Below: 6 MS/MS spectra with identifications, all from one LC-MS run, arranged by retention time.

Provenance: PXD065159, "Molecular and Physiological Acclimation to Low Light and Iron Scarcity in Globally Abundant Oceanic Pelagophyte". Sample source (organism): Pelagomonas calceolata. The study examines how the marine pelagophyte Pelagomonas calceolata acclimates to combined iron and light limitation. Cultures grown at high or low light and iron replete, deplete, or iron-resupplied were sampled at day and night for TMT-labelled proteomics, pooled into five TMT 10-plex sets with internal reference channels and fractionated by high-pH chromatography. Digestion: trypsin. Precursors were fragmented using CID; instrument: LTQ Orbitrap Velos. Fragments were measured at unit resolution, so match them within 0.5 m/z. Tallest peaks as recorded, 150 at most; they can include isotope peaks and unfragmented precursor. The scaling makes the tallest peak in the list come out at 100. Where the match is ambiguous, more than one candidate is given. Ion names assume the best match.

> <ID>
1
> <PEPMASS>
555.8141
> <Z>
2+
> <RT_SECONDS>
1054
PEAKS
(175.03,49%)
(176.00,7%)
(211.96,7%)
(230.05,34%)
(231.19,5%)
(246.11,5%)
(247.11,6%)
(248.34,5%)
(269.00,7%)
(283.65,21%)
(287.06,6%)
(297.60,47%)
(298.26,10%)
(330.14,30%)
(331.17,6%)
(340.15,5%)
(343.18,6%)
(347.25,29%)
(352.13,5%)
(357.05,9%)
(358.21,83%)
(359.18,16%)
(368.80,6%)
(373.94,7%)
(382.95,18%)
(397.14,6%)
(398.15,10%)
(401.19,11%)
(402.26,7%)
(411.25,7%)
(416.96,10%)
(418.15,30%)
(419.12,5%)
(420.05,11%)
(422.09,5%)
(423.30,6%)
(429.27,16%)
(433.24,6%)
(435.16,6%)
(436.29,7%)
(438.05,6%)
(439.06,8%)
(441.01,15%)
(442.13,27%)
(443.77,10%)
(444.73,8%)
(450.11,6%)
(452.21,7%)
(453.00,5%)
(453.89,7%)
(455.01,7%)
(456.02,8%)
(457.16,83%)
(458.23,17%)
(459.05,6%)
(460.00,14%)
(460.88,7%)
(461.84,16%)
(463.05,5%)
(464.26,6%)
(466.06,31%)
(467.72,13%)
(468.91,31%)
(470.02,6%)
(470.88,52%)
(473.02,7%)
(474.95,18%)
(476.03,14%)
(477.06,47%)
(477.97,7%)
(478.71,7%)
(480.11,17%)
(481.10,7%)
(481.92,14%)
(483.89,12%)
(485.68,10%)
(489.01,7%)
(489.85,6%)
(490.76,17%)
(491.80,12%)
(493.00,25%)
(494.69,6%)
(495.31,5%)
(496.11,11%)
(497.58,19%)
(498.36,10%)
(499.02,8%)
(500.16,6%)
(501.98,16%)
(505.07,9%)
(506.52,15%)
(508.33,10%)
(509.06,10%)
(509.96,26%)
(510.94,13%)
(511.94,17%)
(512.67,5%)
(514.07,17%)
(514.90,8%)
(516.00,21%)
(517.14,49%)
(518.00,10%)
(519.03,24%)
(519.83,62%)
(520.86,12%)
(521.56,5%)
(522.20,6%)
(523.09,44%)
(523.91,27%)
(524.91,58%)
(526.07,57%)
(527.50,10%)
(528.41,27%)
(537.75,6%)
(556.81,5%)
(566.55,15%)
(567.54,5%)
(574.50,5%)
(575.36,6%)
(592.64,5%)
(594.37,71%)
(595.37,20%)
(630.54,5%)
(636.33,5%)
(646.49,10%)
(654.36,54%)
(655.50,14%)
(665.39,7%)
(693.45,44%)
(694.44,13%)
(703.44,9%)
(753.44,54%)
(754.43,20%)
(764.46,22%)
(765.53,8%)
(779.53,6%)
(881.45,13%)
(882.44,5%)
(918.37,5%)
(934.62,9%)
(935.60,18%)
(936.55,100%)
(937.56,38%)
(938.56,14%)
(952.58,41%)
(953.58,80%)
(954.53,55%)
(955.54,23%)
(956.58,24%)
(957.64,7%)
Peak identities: y(1) +R (175.03), y(3) +GD (347.25), y(4) +A (418.15), y(5) +V (517.14), y(6) +H (654.36), y(7) +V (753.44), b(1) +[+229.1629]-Q (358.21), b(2) +V (457.16), b(3) +H (594.37), b(4) +V (693.45), b(5) +A (764.46), b(7) +GD (936.55), b(7)^2 (468.91), y(4)-NH3 (401.19), y(6)-H2O (636.33), a(1) (330.14), a(2) (429.27), b(1) iso1 (359.18), y(4) iso1 (419.12), b(2) iso1 (458.23), y(5) iso1 (518.00), b(3) iso1 (595.37), y(6) iso1 (655.50), b(4) iso1 (694.44), y(7) iso1 (754.43), b(5) iso1 (765.53), b(7) iso1 (937.56)
Sequence: [+229.1629]-QVHVAGDR, probability 99%
Modifications: a TMT 6/10/11-plex tag on the N-terminus | Elemental formula: C44[13C]4H80N15[15N]O14 | Mass error: -0.7 ppm | Order not shown by the fragments: G6-D7

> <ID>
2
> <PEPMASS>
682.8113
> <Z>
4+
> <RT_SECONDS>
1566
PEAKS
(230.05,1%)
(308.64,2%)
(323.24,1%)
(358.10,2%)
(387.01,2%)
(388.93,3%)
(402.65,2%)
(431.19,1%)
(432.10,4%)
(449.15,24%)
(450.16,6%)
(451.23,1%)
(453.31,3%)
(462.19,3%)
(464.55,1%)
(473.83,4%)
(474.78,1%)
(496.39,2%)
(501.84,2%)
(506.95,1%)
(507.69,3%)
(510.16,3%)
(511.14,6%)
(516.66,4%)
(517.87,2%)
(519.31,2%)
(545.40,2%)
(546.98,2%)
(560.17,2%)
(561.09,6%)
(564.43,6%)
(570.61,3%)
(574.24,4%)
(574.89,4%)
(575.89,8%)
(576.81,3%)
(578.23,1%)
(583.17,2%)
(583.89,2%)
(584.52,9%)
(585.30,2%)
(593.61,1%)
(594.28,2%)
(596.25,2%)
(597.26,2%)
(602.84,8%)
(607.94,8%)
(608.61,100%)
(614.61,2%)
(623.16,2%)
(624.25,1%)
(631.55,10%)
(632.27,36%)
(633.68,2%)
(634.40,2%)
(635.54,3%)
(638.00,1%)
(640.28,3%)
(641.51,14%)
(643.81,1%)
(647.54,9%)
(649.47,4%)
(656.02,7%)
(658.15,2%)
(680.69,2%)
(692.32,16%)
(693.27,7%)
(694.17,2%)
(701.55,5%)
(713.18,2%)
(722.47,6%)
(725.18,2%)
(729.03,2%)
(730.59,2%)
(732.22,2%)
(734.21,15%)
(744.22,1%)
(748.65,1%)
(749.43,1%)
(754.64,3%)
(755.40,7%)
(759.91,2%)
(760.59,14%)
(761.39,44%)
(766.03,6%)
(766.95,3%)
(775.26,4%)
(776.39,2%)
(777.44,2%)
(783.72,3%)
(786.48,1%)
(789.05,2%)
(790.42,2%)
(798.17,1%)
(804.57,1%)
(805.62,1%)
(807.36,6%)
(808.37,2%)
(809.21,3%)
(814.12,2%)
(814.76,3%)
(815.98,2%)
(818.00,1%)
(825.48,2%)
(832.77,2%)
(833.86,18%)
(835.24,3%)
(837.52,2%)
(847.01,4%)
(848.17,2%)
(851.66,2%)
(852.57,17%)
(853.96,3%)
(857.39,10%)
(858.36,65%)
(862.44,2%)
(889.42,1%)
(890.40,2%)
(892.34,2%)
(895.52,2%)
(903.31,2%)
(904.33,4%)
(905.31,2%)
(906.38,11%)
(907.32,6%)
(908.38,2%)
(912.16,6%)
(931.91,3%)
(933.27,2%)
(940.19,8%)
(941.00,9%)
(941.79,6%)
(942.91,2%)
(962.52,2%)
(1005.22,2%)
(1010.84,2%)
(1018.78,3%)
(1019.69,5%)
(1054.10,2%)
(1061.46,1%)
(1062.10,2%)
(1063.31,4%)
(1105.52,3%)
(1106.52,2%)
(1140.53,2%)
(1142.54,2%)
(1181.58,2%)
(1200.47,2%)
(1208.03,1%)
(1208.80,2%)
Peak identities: y(3) +C[+57.0215]NR (449.15), y(5) +QD (692.32), y(6) +D (807.36), y(7) +V (906.38), y(11)^2 (734.21), b(7)^2 (632.27), b(12)^3 (641.51), b(11)^3 or y(14)^3 (608.61), y(3) iso1 (450.16), y(5) iso1 (693.27), y(6) iso1 (808.37), y(7) iso1 (907.32)
Sequence: [+229.1629]-GK[+229.1629]C[+57.0215]TNQDREC[+57.0215]DVDQDC[+57.0215]NR, probability 99%
Modifications: a TMT 6/10/11-plex tag on the N-terminus, a TMT 6/10/11-plex tag on K2, carbamidomethylation on C3, carbamidomethylation on C10 and carbamidomethylation on C16 | Elemental formula: C99[13C]8H176N34[15N]2O41S3 | Mass error: -0.1 ppm | Organism: Pelagomonas calceolata | Order not shown by the fragments: G1-D7, R8-D11, Q14-D15, C16-R18

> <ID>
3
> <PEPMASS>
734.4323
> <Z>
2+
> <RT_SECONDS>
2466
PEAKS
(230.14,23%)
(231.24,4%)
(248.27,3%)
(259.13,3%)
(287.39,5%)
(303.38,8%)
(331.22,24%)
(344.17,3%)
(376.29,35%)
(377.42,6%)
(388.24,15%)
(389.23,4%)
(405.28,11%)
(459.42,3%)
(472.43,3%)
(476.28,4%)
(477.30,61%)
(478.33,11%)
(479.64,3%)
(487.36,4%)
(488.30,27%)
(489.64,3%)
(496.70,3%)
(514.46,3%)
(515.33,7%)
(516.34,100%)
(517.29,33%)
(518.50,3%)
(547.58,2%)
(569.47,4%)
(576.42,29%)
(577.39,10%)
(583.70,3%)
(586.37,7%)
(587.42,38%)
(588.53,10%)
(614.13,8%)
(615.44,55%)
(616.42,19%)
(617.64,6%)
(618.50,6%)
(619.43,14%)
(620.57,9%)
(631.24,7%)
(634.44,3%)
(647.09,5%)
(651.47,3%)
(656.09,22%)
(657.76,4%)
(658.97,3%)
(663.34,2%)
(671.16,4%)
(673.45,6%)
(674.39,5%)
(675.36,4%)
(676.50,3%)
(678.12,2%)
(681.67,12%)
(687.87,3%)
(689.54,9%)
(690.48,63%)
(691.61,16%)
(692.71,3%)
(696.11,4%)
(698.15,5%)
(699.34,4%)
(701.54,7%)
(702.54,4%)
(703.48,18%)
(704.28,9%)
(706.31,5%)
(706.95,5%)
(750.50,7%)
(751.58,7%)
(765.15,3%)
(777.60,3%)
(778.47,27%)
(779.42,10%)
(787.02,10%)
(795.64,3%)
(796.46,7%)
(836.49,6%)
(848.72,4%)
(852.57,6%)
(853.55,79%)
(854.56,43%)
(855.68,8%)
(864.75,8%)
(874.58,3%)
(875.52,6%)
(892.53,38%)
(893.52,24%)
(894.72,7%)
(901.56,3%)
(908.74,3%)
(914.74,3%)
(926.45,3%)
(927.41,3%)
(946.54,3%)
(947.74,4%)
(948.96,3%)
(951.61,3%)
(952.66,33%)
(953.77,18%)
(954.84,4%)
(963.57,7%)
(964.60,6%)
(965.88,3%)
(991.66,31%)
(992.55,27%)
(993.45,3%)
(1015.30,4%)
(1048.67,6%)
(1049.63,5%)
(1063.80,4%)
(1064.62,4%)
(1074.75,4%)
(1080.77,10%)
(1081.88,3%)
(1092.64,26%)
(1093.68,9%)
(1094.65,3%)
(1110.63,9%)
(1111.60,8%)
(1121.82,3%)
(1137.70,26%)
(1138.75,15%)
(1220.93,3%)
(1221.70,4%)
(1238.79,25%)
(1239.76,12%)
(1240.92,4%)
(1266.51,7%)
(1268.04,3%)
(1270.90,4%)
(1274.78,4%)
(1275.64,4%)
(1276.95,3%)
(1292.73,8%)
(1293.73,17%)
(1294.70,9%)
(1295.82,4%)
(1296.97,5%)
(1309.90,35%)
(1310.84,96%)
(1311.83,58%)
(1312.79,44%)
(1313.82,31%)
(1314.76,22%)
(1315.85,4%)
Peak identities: y(1) +K[+229.1629] (376.29), y(2) +T (477.30), y(3) +V (576.42), y(4) +N (690.48), y(5) +Y (853.55), y(6) +V (952.66), y(7) +Q (1080.77), y(8) +G (1137.70), b(1) +[+229.1629]-T (331.22), b(2) +G (388.24), b(3) +Q (516.34), b(4) +V (615.44), b(5) +Y (778.47), b(6) +N (892.53), b(7) +V (991.66), b(8) +T (1092.64), y(4)-NH3 (673.45), y(5)-NH3 (836.49), b(6)-H2O (874.58), b(6)-NH3 (875.52), a(3) (488.30), y(1) iso1 (377.42), b(2) iso1 (389.23), y(2) iso1 (478.33), b(3) iso1 (517.29), y(3) iso1 (577.39), b(4) iso1 (616.42), y(4) iso1 (691.61), b(5) iso1 (779.42), y(5) iso1 (854.56), b(6) iso1 (893.52), y(6) iso1 (953.77), y(7) iso1 (1081.88), b(8) iso1 (1093.68), y(8) iso1 (1138.75)
Sequence: [+229.1629]-TGQVYNVTK[+229.1629], probability 99%
Modifications: a TMT 6/10/11-plex tag on the N-terminus and a TMT 6/10/11-plex tag on K9 | Elemental formula: C60[13C]8H112N14[15N]2O19 | Mass error: +0.1 ppm | Organism: Pelagomonas calceolata | Order not shown by the fragments: none

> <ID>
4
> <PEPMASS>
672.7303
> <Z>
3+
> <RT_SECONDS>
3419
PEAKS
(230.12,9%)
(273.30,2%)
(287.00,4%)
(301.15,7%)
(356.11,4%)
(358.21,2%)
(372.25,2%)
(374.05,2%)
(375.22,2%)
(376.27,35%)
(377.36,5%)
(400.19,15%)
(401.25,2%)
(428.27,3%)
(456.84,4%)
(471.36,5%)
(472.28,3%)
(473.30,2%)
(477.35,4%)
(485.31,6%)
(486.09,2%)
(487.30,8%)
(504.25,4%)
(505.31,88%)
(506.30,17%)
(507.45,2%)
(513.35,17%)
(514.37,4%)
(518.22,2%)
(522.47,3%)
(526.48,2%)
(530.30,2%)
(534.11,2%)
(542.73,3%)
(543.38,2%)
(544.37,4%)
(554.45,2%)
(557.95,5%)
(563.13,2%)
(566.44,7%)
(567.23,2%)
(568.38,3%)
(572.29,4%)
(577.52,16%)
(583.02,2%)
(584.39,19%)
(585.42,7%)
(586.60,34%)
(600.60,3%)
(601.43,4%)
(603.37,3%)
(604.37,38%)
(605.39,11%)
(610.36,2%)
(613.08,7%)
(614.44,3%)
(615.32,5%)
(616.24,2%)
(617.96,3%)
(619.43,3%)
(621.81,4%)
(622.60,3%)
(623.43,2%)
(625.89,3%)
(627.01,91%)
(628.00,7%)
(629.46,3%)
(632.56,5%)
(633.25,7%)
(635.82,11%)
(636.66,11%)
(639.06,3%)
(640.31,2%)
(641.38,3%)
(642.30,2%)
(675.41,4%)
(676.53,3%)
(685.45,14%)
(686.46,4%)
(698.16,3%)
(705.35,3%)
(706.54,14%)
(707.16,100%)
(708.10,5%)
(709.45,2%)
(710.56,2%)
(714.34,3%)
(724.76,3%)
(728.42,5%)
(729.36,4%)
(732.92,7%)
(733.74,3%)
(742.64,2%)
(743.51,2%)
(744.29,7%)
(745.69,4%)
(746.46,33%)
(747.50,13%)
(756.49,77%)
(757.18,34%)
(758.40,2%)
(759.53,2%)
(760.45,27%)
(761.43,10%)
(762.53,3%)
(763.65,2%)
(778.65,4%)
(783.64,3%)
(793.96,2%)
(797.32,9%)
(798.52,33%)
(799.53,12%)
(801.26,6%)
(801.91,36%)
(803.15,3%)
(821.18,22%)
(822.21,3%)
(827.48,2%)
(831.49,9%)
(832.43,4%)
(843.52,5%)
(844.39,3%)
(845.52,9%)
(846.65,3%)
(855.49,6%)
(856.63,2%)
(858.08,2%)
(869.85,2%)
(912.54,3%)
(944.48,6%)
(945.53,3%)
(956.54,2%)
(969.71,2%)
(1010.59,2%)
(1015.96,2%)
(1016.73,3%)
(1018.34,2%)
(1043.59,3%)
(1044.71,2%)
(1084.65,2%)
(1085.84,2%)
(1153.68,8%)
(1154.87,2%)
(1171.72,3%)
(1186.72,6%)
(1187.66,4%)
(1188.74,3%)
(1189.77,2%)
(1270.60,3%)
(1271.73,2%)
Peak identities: y(1) +K[+229.1629] (376.27), y(2) +E (505.31), y(3) +V (604.37), y(4) +A (675.41), y(5) +A (746.46), y(6) +V (845.52), b(2) +[+229.1629]-GA (358.21), b(3) +I (471.36), b(5) +TI (685.45), b(6) +I (798.52), b(7) +G (855.49), b(8) +G (912.54), b(10) +GD (1084.65), b(11) +S (1171.72), b(11)^2 (586.60), b(12)^2 +V (635.82), b(14)^2 +AA (707.16), b(15)^2 +V (756.49), y(2)-H2O (487.30), y(5)-H2O (728.42), b(11)-H2O^2 (577.52), b(12)-H2O^2 (627.01), b(16)^2 or y(15)-H2O^2 (821.18), y(1) iso1 (377.36), y(2) iso1 (506.30), y(3) iso1 (605.39), b(5) iso1 (686.46), y(5) iso1 (747.50), b(6) iso1 (799.53), y(6) iso1 (846.65), b(7) iso1 (856.63), b(10) iso1 (1085.84)
Sequence: [+229.1629]-GAITIIGGGDSVAAVEK[+229.1629], probability 99%
Modifications: a TMT 6/10/11-plex tag on the N-terminus and a TMT 6/10/11-plex tag on K17 | Elemental formula: C83[13C]8H156N20[15N]2O28 | Mass error: +1.1 ppm | Organism: Pelagomonas calceolata | Order not shown by the fragments: G1-A2, T4-I5, G9-D10

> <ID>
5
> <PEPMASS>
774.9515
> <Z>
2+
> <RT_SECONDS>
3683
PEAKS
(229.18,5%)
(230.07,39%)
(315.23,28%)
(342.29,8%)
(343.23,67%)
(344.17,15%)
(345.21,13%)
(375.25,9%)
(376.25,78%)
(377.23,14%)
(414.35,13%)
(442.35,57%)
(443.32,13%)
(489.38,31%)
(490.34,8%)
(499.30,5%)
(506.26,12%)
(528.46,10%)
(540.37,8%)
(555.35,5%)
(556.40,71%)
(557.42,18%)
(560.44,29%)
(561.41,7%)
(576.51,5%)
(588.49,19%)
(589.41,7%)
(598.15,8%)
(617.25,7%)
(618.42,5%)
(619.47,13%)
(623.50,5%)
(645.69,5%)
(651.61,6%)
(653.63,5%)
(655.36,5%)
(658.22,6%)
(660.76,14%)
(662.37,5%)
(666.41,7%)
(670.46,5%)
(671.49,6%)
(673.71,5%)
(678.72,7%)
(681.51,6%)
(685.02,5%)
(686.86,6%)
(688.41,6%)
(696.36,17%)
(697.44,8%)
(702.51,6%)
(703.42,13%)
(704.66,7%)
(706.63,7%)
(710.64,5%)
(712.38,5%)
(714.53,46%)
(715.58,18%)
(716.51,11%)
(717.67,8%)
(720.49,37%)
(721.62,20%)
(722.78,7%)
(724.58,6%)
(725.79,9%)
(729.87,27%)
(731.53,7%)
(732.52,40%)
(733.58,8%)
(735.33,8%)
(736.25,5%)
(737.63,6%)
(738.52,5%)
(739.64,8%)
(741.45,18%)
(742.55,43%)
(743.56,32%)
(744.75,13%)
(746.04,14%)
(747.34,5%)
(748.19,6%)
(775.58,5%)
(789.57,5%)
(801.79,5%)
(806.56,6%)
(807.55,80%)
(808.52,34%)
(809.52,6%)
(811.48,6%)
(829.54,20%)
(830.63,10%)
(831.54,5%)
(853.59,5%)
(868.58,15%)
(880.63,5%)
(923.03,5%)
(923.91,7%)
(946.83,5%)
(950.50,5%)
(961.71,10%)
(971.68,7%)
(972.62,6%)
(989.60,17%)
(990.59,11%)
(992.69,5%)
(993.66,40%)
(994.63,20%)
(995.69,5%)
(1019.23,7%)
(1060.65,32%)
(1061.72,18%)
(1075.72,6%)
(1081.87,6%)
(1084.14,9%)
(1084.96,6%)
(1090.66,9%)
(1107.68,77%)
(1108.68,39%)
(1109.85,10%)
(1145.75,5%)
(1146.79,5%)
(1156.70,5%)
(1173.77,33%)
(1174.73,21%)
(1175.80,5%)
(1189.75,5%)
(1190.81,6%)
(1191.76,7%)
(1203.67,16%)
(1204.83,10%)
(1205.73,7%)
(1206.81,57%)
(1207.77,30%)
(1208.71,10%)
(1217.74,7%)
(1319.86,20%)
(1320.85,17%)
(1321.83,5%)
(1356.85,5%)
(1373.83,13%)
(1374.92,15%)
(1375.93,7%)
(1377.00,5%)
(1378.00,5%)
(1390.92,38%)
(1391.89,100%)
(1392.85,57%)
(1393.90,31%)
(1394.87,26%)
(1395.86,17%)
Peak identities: y(1) +K[+229.1629] (376.25), y(2) +L (489.38), y(3) +A (560.44), y(4) +C[+57.0215] (720.49), y(5) +S (807.55), y(6) +W (993.66), y(7) +N (1107.68), y(8) +V (1206.81), b(1) +[+229.1629]-L (343.23), b(2) +V (442.35), b(3) +N (556.40), b(4) +W (742.55), b(5) +S (829.54), b(6) +C[+57.0215] (989.60), b(7) +A (1060.65), b(8) +L (1173.77), y(4)-H2O (702.51), y(5)-H2O (789.57), y(7)-NH3 (1090.66), y(8)-NH3 (1189.75), b(4)-H2O (724.58), b(5)-H2O (811.48), b(8)-NH3 (1156.70), a(2) (414.35), a(3) (528.46), a(8) (1145.75), y(1) iso1 (377.23), b(2) iso1 (443.32), y(2) iso1 (490.34), b(3) iso1 (557.42), y(3) iso1 (561.41), y(4) iso1 (721.62), y(5) iso1 (808.52), b(5) iso1 (830.63), b(6) iso1 (990.59), y(6) iso1 (994.63), b(7) iso1 (1061.72), y(7) iso1 (1108.68), b(8) iso1 (1174.73), y(8) iso1 (1207.77)
Sequence: [+229.1629]-LVNWSC[+57.0215]ALK[+229.1629], probability 99%
Modifications: a TMT 6/10/11-plex tag on the N-terminus, carbamidomethylation on C6 and a TMT 6/10/11-plex tag on K9 | Elemental formula: C65[13C]8H119N15[15N]2O17S | Mass error: -1.0 ppm | Order not shown by the fragments: none

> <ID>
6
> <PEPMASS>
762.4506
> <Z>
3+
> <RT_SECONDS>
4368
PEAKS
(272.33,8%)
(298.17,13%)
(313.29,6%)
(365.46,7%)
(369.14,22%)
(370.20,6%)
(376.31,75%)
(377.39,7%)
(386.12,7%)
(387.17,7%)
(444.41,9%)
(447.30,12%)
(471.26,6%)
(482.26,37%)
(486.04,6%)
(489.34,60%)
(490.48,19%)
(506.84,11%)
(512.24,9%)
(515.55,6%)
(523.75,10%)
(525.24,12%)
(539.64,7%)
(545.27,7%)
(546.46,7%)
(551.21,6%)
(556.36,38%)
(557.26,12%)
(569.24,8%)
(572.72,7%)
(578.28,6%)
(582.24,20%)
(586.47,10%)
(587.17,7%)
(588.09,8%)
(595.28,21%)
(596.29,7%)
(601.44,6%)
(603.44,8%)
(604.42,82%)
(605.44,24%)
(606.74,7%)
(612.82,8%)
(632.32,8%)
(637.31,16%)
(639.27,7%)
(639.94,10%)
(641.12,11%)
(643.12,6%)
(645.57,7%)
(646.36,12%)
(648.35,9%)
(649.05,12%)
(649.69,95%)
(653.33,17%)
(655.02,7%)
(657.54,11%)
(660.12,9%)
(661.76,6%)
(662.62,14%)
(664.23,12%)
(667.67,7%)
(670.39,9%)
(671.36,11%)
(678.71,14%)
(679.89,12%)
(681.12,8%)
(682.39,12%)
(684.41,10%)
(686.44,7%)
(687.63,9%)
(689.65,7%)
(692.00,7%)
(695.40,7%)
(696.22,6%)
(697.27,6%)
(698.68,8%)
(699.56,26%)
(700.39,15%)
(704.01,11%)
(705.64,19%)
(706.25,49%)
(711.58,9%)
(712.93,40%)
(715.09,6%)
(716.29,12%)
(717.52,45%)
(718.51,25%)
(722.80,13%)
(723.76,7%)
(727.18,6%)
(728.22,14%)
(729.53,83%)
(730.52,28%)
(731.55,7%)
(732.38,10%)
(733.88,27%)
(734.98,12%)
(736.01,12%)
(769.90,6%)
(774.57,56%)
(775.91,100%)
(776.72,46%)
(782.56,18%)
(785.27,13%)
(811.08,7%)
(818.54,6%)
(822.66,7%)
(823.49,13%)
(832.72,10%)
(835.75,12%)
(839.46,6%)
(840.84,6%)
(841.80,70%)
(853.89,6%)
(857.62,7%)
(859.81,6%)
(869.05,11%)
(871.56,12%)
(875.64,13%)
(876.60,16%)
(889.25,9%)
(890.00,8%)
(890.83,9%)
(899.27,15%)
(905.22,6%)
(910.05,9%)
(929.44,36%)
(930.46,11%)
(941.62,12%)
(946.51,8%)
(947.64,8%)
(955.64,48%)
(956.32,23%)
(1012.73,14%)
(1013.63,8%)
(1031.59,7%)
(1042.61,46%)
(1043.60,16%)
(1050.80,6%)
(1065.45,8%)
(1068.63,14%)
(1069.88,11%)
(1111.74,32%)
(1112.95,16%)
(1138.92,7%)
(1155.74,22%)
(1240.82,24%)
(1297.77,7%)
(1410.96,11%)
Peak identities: y(1) +K[+229.1629] (376.31), y(2) +L (489.34), y(3) +D (604.42), y(4) +L (717.52), y(5) +G (774.57), y(6) +T (875.64), y(9)^2 +EGL (588.09), y(14)^2 (835.75), b(2) +[+229.1629]-TI (444.41), b(5) +ATL (729.53), b(7) +PD (941.62), b(8) +A (1012.73), b(9) +V (1111.74), b(9)^2 (556.36), b(10) +E (1240.82), b(11) +G (1297.77), b(11)^2 (649.69), b(12)^2 +L (706.25), b(14)^2 +TG (785.27), b(15)^2 +L (841.80), b(16)^2 +D (899.27), b(17)^2 +L (955.64), y(3)-H2O (586.47), y(4)-H2O (699.56), y(6)-H2O (857.62), b(14)-H2O^2 (775.91), b(15)-H2O^2 (832.72), y(1) iso1 (377.39), y(2) iso1 (490.48), y(3) iso1 (605.44), y(4)-H2O iso1 (700.39), y(4) iso1 (718.51), b(8) iso1 (1013.63)
Sequence: [+229.1629]-TIATLPDAVEGLTGLDLK[+229.1629], probability 99%
Modifications: a TMT 6/10/11-plex tag on the N-terminus and a TMT 6/10/11-plex tag on K18 | Elemental formula: C97[13C]8H179N21[15N]2O32 | Mass error: +0.2 ppm | Organism: Pelagomonas calceolata | Order not shown by the fragments: T1-I2, A3-T4, P6-D7